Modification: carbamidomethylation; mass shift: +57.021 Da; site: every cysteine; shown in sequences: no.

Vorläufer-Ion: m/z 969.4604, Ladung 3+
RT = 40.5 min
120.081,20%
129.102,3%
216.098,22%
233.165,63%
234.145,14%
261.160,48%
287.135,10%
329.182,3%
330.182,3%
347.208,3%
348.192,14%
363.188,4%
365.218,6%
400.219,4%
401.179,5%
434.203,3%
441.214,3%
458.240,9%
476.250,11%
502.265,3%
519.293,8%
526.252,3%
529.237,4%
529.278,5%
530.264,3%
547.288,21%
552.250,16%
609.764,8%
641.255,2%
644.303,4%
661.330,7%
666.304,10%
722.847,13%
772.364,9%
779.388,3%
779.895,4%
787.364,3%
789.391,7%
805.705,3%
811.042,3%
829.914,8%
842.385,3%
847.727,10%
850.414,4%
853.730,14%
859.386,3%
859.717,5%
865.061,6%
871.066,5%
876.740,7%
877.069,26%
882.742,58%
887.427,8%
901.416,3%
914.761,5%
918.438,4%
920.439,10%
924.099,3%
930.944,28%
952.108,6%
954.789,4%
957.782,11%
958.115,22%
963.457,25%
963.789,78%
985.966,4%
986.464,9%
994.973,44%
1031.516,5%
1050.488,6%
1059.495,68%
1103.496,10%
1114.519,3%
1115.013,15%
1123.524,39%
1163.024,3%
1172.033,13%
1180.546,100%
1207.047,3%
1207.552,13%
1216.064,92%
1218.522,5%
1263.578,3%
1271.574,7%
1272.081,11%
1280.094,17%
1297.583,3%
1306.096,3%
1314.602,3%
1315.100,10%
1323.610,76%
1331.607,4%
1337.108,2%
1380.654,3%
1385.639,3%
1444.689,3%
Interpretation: FLSQANQEQSDTILLDCRNFYESK
Confidence: near certain
Theoretical neutral mass: 2905.3552 Da
Precursor mass error: +1.4 ppm
Intensity explained: 86%
Cleavages seen: 20 of 23
Observed mass: 2905.359 Da
Labelled peaks:
120.081 imm F
129.102 y1-H2O+
216.098 internal-SQ
233.165 a2+
234.145 y2+
261.160 b2+
287.135 internal-SQA
329.182 internal-LSQ
330.182 b3-H2O+
348.192 b3+
363.188 y3+
400.219 internal-LSQA
401.179 internal-SQAN
458.240 b4-H2O+
476.250 b4+
519.293 a5+
526.252 y4+
529.278 b5-H2O+
530.264 b5-NH3+
547.288 b5+
552.250 y8++
609.764 y9++
644.303 b6-NH3+
661.330 b6+
666.304 y10++
722.847 y11++
772.364 b7-NH3+
779.388 y12++
779.895 y12++ isotope
787.364 y6+
789.391 b7+
829.914 y13++
853.730 y21+++
882.742 y22+++
887.427 y14++
918.438 b8+
920.439 y23+++
930.944 y15++
963.457 parent-H2O+++
963.789 parent-NH3+++
985.966 y16-H2O++
986.464 y16-NH3++
994.973 y16++
1050.488 y17-H2O++
1059.495 y17++
1103.496 y8+
1114.519 y18-H2O++
1115.013 y18-NH3++
1123.524 y18++
1172.033 y19-NH3++
1180.546 y19++
1207.552 y20-NH3++
1216.064 y20++
1218.522 y9+
1271.574 y21-NH3++
1272.081 y21-NH3++ isotope
1280.094 y21++
1315.100 y22-NH3++
1323.610 y22++
1331.607 y10+
1337.108 b22++
1444.689 y11+

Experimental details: Sample conditions: run type: standard. Fragmentation | HCD. The sample consists of synthetic peptides.